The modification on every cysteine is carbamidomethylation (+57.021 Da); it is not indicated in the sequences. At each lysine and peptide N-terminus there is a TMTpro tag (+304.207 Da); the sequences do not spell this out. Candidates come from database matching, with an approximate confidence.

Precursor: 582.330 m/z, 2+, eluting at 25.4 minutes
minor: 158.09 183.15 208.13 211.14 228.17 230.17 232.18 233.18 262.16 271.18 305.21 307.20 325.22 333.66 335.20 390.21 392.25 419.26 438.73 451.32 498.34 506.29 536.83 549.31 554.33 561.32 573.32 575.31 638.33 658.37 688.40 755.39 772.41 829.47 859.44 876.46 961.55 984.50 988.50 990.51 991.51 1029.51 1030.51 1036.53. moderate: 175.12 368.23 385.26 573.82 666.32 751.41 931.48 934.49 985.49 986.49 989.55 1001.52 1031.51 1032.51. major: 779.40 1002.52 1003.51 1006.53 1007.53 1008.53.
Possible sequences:
* SNCLPLR (0.99)
Cleavages seen: 6 of 6
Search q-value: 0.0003
Neutral mass: 1162.645 Da
Residues whose order the peaks leave open: none
What each peak is: y1-NH3 158.09 | y1 175.12 | y2-NH3 271.18 | whole tag 305.21 | y3-NH3 368.23 | y3 385.26 | b1 392.25 | y4 498.34 | b2 506.29 | precursor-H2O++ 573.32 | precursor-NH3++ 573.82 | a3 638.33 | y5 658.37 | b3 666.32 | a4 751.41 | y6-NH3 755.39 | y6 772.41 | b4 779.40 | b5 876.46 | a6 961.55 | b6 989.55

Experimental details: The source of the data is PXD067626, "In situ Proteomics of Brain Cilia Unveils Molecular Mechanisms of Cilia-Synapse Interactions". The origin of the sample is Mus musculus. Sample details: extract: streptavidin-enriched biotinylated proteins; fraction: fraction 7. Digestion of the proteins employed trypsin. The experiment used HCD for fragmentation.